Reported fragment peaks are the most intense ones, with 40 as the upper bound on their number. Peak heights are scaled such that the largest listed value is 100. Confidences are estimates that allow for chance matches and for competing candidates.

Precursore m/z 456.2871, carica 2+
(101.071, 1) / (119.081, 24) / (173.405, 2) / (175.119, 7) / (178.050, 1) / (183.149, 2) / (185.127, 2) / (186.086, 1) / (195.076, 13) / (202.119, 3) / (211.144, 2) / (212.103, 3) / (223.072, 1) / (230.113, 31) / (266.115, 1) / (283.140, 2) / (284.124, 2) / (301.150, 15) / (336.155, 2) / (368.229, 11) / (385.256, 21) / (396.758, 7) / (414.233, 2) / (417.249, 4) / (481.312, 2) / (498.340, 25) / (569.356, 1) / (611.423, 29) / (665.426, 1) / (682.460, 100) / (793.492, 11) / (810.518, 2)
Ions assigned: 175.119 (y1 +R); 385.256 (y3 +PI); 498.340 (y4 +L); 611.423 (y5 +I); 682.460 (y6 +A); 810.518 (y7 +Q); 230.113 (b2 +TQ); 301.150 (b3 +A); 414.233 (b4 +I); 368.229 (y3-NH3); 481.312 (y4-NH3); 793.492 (y7-NH3); 212.103 (b2-H2O); 283.140 (b3-H2O); 284.124 (b3-NH3); 202.119 (a2); 183.149 (int. LP-CO); 185.127 (int. AI); 211.144 (int. LP); 101.071 (imm(Q))
Matches:
  TQAILPIR (prob. 99%)
Mass error: -0.4 ppm; Cleavages seen: 6 of 7; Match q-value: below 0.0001; From protein: DNA topoisomerase (ATP-hydrolyzing) (gyrBR, A0A0D8FW09); Protein's organism: Ferrimicrobium acidiphilum

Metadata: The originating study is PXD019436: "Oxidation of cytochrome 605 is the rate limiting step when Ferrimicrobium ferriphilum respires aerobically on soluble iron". Species sampled: Ferrimicrobium acidiphilum DSM 19497. Conditions of this sample: strain: DSM 19497; material: cells. The enzyme used for digestion was trypsin. Instrument = Orbitrap Fusion; fragmentation = HCD.